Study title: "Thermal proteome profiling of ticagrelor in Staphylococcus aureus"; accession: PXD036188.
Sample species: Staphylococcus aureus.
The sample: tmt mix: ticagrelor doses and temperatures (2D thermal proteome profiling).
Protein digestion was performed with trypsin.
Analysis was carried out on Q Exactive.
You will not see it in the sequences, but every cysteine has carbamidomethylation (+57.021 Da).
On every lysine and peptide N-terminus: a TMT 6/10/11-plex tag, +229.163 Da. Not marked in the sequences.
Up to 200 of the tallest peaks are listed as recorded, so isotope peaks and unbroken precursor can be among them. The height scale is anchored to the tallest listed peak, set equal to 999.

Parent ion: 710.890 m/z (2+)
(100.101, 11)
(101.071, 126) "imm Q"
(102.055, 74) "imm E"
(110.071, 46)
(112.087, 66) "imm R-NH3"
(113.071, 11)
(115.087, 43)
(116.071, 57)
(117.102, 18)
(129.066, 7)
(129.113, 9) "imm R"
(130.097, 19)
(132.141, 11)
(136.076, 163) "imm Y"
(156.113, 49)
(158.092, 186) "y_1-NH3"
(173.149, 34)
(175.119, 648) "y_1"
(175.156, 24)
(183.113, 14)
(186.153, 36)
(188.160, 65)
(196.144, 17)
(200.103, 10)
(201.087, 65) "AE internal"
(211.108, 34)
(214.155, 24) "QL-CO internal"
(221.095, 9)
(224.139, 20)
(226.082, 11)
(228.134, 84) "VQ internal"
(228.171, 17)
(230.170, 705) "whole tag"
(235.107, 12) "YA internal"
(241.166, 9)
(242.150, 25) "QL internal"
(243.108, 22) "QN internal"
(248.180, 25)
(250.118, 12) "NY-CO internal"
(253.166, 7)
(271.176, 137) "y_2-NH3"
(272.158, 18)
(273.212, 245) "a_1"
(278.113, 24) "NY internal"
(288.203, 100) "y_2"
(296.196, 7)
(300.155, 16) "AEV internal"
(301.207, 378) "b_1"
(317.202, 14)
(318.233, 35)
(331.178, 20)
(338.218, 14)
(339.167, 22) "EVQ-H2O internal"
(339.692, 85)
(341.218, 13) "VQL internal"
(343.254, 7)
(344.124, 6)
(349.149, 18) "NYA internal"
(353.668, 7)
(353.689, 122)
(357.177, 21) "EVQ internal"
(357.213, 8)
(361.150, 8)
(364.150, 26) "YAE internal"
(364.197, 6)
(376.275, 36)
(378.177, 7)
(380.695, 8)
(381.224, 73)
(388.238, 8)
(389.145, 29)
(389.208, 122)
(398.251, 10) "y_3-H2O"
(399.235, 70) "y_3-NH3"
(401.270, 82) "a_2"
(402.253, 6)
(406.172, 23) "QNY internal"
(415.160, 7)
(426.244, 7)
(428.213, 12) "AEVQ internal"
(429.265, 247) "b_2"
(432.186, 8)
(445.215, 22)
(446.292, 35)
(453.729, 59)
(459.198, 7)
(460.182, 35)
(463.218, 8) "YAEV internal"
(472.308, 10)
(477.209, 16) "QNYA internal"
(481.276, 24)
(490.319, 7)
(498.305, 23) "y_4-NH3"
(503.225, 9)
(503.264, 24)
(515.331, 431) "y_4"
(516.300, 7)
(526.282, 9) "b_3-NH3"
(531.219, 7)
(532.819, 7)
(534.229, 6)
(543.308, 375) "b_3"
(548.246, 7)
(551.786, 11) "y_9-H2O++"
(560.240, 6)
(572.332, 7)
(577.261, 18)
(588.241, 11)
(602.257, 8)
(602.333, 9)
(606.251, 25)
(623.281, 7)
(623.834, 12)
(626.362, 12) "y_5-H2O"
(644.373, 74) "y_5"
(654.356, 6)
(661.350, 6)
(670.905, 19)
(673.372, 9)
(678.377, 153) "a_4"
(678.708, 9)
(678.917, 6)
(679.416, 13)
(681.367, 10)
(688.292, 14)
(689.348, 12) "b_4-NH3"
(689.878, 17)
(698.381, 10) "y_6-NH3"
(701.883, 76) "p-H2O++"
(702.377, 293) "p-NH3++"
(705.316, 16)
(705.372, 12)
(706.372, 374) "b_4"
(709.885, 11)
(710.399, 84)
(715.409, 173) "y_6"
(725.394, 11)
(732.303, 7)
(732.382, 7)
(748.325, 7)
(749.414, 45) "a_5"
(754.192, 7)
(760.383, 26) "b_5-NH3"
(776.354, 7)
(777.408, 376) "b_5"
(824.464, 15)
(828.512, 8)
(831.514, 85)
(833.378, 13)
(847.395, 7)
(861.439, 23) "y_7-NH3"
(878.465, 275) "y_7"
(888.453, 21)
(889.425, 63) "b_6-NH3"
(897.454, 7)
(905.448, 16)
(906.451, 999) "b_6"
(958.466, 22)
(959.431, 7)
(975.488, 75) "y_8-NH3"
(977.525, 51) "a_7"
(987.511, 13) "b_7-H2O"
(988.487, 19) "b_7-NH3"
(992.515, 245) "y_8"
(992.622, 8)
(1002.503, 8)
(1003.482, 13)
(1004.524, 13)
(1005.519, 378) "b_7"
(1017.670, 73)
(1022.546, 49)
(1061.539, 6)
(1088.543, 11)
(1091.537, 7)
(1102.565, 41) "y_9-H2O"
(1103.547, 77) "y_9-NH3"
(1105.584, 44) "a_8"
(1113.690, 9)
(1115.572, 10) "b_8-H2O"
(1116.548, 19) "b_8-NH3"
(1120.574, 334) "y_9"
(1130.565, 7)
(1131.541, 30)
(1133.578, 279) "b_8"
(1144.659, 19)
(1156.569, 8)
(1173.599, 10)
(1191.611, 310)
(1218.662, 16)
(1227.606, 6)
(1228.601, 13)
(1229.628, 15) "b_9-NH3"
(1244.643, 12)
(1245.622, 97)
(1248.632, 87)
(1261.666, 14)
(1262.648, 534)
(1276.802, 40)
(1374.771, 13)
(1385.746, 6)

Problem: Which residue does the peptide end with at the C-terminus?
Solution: It is arginine (R).

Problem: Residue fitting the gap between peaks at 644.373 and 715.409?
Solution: For a gap of 71.036, the match is alanine (A), with residue mass 71.037.

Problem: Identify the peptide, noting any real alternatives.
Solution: {"AQNYAEVQLR": 0.99}

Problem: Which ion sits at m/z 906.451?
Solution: m/z 906.451 is b_6: the first 6 residues (AQNYAE), charge 1+.

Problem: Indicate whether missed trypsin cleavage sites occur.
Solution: None present.